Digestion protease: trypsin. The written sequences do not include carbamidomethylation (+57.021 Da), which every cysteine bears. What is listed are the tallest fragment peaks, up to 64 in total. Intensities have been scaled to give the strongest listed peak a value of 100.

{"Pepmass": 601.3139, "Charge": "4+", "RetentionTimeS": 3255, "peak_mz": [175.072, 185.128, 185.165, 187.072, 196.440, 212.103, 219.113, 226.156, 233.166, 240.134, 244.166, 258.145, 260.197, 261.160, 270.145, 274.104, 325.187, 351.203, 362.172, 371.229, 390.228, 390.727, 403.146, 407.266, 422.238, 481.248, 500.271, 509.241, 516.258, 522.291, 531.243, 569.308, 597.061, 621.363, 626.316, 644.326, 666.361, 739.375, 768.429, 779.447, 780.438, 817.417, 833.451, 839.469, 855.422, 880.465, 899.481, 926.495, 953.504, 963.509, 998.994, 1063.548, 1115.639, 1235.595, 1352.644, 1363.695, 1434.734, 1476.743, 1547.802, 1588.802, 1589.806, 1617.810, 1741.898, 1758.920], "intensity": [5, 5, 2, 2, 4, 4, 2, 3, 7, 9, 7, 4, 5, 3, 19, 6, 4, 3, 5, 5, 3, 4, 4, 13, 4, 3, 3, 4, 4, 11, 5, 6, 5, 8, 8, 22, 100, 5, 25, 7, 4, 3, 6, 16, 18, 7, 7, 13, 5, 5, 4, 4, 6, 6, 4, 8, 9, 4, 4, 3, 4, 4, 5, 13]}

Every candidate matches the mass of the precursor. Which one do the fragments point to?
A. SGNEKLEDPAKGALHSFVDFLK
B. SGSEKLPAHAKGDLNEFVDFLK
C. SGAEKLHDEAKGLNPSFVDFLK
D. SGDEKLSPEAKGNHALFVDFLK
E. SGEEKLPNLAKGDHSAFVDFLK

E

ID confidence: confident
Matched peaks: y6 (768.429), b6 (644.326), b8 (855.422), y7 (839.469), y8 (926.495), y16 (1758.920), y3 (407.266), y4 (522.291), y13 (1434.734), internal EK-18 (240.134), y5 (621.363), y12 (1363.695), b6-18 (626.316), internal FL-28 (233.166), b3 (274.104), y11 (1235.595), y2 (260.197), internal EKL (371.229), internal FVD (362.172), y16-17 (1741.898), b5 (531.243), internal LA (185.128), precursor-17^4+ (597.061), internal PN (212.103), b4 (403.146), b16-17 (1617.810), y14 (1547.802), y9 (1063.548), internal EK (258.145), b14 (1476.743), internal LPN (325.187), internal FVDF (509.241), internal EEKL (500.271), internal FL (261.160), internal AF (219.113), internal GE (187.072)